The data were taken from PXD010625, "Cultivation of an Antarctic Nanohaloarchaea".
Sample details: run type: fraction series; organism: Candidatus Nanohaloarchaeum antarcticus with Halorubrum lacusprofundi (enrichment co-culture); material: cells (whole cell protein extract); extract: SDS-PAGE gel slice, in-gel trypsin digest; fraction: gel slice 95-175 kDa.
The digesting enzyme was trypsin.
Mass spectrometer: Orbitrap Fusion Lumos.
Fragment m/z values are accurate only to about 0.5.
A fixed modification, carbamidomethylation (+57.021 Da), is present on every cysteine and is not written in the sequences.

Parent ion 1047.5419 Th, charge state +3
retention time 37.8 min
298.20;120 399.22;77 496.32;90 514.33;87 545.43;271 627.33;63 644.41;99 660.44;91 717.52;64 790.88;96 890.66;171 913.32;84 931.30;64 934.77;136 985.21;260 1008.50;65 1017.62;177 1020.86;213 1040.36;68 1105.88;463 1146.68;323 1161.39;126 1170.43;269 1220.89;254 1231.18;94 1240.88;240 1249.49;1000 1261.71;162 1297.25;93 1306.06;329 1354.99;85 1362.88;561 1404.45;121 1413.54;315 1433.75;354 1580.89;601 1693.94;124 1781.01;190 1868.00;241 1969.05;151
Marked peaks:
298.20 b_3-H2O
399.22 b_4-H2O
514.33 b_5-NH3
545.43 y_4
627.33 b_6-NH3
644.41 b_6
660.44 y_5
717.52 y_12++
790.88 y_13++
934.77 y_16++
985.21 y_17++
1017.62 y_8
1020.86 y_18++
1040.36 y_19-H2O++
1105.88 y_20++
1146.68 y_9
1161.39 y_21-H2O++
1170.43 y_21++
1220.89 y_22++
1249.49 y_23++
1261.71 y_10
1306.06 y_24++
1362.88 y_25++ or y_11
1404.45 y_26-H2O++
1413.54 y_26++
1433.75 y_12
1580.89 y_13
1693.94 y_14
1781.01 y_15
1868.00 y_16
1969.05 y_17
Candidates:
1) TTITNLGTELGATSSIFATDEKTKDWLAR (prob. 99%)
Elemental formula: C137H222N36O48
Calculated monoisotopic mass: 3139.6037 Da
Matched intensity: 88%
Bond coverage: 18 of 28
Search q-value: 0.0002
Order not fixed by the main ion series: T1-I3, T4-N5, L10-G11, A18-T19, K22-K24, W26-R29